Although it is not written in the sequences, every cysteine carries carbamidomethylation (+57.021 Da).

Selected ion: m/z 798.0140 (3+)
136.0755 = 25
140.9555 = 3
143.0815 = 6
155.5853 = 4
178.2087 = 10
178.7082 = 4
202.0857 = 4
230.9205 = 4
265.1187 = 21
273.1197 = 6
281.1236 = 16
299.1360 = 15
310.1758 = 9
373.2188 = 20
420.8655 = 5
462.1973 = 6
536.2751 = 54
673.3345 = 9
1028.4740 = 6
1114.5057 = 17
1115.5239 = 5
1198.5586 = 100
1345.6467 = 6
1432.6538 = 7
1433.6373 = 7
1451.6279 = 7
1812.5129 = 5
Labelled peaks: 373.2188: y3; 536.2751: y4; 673.3345: y5; 1198.5586: y10; 1345.6467: y11; 1432.6538: y12; 265.1187: a2; 273.1197: internal SNA; 136.0755: imm Y
Hits:
  YESNAMTYSFPNENAHYPTR (prob. 0.90)
Error: -1.0 ppm
Cleavages seen: 6 of 19
Neutral mass: 2391.020 Da
Order taken from the database: Y1-Y8, P11-A15, P18-R20

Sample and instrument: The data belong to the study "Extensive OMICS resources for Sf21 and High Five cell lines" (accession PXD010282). Species in the dataset: Spodoptera frugiperda and Trichoplusia ni. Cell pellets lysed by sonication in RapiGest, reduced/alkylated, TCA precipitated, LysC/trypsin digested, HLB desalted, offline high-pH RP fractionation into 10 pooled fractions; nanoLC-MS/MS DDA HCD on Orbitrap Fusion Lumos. Sample details: strain: High Five; material: cells; extract: tryptic peptides, high pH reversed-phase prefractionated; method: MaxQuant Andromeda peak list, HCD FTMS. The protease here was trypsin. Charge deconvolution was applied to those fragments whose charge was readable.